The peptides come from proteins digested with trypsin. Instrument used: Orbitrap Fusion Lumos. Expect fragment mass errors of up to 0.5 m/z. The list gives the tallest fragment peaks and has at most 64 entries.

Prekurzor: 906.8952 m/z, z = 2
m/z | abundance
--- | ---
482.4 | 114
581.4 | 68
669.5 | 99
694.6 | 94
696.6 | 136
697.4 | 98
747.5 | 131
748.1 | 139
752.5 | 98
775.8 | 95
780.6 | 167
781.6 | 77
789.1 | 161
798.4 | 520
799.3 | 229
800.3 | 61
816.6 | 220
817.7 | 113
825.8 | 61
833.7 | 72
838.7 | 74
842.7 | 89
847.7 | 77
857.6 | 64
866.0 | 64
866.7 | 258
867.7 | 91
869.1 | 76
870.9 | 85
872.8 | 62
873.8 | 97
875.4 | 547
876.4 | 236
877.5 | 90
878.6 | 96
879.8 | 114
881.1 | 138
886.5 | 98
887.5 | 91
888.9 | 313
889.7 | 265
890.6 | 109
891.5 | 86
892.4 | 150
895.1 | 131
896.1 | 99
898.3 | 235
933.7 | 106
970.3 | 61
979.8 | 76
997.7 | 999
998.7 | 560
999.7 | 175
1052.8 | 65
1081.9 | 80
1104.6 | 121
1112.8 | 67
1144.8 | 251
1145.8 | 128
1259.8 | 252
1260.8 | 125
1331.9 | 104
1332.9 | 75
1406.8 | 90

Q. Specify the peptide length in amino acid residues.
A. Its length is 16 residues.

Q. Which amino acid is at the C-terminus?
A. Residue: lysine (K).

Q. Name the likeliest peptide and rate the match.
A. FATSFDM[Oxidation]PGFDVTSM[Oxidation]K
Confidence in the match: 99%

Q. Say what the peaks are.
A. y(9) 997.7, y(9) M+1 998.7, y(11) 1259.8, y(10) 1144.8, prec-H2O++ 898.3, b(7) 816.6, y(6) 696.6, y(13)++ 747.5, y(10) M+1 1145.8, y(11) M+1 1260.8, y(4) 482.4, b(7) M+1 817.7, b(6) 669.5, y(12) 1406.8, y(15)++ 833.7, y(5) 581.4

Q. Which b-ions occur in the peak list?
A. b6 and b7.